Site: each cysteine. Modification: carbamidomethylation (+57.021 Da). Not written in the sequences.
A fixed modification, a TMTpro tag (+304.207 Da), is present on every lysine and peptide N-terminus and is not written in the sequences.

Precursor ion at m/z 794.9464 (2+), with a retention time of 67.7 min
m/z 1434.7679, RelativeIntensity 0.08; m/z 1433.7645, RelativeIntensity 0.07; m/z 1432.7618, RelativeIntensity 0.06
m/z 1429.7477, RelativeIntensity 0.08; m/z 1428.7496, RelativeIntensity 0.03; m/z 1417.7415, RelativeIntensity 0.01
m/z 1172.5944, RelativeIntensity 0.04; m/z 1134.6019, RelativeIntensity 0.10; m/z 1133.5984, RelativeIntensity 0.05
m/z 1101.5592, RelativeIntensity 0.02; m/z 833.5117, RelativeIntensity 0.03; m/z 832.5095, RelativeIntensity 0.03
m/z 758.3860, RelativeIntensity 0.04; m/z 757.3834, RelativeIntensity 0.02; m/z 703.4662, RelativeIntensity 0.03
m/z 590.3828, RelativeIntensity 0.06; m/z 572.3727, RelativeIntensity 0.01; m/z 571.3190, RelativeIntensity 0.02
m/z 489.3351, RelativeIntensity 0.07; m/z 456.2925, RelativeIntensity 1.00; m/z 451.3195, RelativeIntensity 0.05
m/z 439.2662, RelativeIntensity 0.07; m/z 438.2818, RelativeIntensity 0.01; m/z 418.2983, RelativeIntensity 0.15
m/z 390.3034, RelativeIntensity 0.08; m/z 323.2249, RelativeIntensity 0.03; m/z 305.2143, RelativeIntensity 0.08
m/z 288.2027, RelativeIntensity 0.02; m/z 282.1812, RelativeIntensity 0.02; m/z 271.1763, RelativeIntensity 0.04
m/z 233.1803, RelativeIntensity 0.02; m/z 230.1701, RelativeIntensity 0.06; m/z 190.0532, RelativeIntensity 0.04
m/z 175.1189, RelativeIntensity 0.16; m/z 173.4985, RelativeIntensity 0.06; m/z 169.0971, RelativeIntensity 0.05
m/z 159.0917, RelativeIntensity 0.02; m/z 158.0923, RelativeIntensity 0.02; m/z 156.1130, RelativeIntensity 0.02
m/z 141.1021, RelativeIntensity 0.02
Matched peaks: 175.1189 is y1+ +R, 288.2027 is y2+ +L, 456.2925 is y4+ +PA, 571.3190 is y5+ +D, 757.3834 is y7+ +GE, 418.2983 is b1+ +L, 489.3351 is b2+ +A, 590.3828 is b3+ +T, 703.4662 is b4+ +L, 832.5095 is b5+ +E, 1133.5984 is b8+ +GED, 158.0923 is y1-NH3+, 271.1763 is y2-NH3+, 438.2818 is y4-H2O+, 439.2662 is y4-NH3+, 572.3727 is b3-H2O+, 390.3034 is a1+, 141.1021 is int PA-CO, 169.0971 is int PA, 282.1812 is int PAL, 305.2143 is whole tag, 833.5117 is b5+ iso1
Top hit: LATLEGEDPALR, 0.99
Formula: C63[13C]7H118N16[15N]2O23 | Error: -0.6 ppm | Intensity explained: 71% | Species: Rattus norvegicus

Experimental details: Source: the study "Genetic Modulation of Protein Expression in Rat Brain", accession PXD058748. Organism(s): Rattus norvegicus. The sample: material: whole brain. Proteins were cut into peptides with trypsin. Instrument = Orbitrap Fusion; fragmentation = HCD.